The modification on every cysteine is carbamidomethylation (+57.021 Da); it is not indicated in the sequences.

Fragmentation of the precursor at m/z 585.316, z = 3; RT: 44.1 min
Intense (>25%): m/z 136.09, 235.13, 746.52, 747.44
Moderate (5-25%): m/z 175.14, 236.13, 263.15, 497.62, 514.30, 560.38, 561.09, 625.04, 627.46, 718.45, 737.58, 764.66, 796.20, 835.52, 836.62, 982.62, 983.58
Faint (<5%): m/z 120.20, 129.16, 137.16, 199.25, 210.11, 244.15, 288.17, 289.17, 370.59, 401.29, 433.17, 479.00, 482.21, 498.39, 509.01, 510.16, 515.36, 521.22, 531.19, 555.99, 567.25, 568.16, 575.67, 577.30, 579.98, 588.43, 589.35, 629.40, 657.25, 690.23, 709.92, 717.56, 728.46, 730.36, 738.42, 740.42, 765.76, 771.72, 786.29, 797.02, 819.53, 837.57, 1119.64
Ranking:
1. YVGGQ(+0.98)EHFAHLLILR - 0.90
Formula: C82H124N22O21
Calculated monoisotopic mass: 1752.9311 Da
Share of listed intensity explained: 63%
Taxon: Homo sapiens
Measured neutral mass: 1752.926 Da
Order taken from the database: G3-Q5
Fragment matches: 175.14 y1, 288.17 y2, 401.29 y3, 514.30 y4, 627.46 y5, 764.66 y6, 835.52 y7, 982.62 y8, 1119.64 y9, 560.38 y9^2+, 625.04 y10^2+, 796.20 y14^2+, 263.15 b2, 235.13 a2, 746.52 y13^2+ or y6-18, 120.20 Imm-F, 136.09 Imm-Y, 765.76 y6 isotope, 836.62 y7 isotope

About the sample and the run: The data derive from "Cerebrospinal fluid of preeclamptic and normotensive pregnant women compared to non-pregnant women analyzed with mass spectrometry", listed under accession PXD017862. The sample is from Homo sapiens. The study asks whether pregnancy-related proteins in cerebrospinal fluid are associated with preeclampsia. CSF collected at spinal anesthesia from preeclamptic women, normotensive pregnant women and non-pregnant women was compared by label-free proteomics. Conditions of this sample: material: cerebrospinal fluid; clinical group: non-pregnant. Digestion of the proteins employed trypsin. Fragmentation was carried out by HCD, with Orbitrap Fusion Lumos as the instrument. Fragment tolerance: 0.5 m/z.